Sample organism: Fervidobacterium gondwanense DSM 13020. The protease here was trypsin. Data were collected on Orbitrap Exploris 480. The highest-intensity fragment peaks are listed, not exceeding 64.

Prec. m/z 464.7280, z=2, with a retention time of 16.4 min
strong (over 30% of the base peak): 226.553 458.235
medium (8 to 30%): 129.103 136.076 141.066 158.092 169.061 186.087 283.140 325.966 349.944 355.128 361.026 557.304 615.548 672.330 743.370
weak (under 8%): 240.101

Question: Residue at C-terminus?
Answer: Alanine, i.e. A.

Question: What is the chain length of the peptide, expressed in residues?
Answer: It has 9 residues.

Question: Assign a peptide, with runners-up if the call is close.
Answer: ANADVPRDA, high, 99%

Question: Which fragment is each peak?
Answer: y4 (458.235); y5 (557.304); y6 (672.330); y7 (743.370); b2 (186.087); b2-NH3 (169.061); b3-NH3 (240.101); b4-NH3 (355.128); a2 (158.092)

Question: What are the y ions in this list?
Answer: y4, y5, y6 and y7.

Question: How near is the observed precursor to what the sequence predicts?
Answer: We calculate m/z 464.7278, so the error is +0.5 ppm.